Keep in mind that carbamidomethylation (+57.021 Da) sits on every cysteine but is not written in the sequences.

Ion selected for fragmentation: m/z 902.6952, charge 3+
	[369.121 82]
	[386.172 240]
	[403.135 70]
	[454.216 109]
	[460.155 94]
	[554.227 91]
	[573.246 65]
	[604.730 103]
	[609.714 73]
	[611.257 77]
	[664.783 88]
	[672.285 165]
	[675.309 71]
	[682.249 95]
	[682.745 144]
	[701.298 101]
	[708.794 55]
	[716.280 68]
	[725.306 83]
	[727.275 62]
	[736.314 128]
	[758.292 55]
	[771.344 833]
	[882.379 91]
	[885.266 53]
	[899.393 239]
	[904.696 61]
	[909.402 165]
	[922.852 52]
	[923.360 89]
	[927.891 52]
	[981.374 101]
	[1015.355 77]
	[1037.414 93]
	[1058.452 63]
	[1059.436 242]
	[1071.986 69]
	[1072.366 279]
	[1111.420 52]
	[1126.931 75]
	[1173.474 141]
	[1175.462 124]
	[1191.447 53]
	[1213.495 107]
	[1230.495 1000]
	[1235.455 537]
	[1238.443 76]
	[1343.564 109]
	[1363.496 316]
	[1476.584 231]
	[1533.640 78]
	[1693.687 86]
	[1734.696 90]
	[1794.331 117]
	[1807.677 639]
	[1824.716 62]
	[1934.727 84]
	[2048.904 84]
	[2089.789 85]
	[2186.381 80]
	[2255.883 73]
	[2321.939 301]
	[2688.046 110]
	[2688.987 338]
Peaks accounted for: b3-NH3 (369.121), y6++ (386.172), internal NCQ (403.135), y3 (454.216), internal GNCQ (460.155), b5 (554.227), b11-NH3++ (609.714), b6 (611.257), y11++ (672.285), b12++ (682.249), b12++ isotope (682.745), y12++ (736.314), b14-H2O++ (758.292), y6 (771.344), y7-NH3 (882.379), y7 (899.393), b9 (1015.355), y8 (1059.436), b10 (1072.366), b20++ (1126.931), y9 (1173.474), b21-H2O++ (1191.447), y10-NH3 (1213.495), y10 (1230.495), b11 (1235.455), y11 (1343.564), b12 (1363.496), b13 (1476.584), b14 (1533.640), b16 (1807.677), b19 (2089.789)
What it could be:
1) CN[-17.0265]KPAGDECGYQLGNCQPGYFCK [leaning]
Neutral mass: 2705.064 Da

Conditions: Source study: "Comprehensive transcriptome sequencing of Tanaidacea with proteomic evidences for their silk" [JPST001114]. The origin of the sample is Zeuxo ezoensis. The sample was digested using trypsin. MS instrument: timsTOF Pro.